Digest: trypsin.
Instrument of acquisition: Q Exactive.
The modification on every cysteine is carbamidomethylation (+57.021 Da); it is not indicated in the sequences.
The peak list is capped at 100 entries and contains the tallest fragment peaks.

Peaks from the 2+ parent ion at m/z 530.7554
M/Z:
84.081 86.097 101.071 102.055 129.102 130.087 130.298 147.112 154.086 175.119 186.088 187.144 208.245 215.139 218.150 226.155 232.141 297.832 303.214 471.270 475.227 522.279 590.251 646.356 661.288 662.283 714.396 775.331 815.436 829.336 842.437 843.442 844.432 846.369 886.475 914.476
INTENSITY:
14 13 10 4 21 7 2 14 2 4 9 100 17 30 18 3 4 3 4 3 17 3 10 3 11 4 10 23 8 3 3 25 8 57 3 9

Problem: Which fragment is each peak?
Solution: L/I immonium (86.097), E immonium (102.055), y1 (175.119), AN internal (186.088), a2 (187.144), b2 (215.139), y2 (232.141), y4 (475.227), y5 (590.251), y6 (661.288), y7 (775.331), y8-NH3 (829.336), y8 (846.369)

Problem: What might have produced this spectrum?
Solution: TLANADNEGR [0.99]

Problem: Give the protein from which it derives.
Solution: Acetyl/propionyl-CoA carboxylase, carboxyltransferase subunit (RAM_04820, A0A9R0NRU1), residues 470 to 479.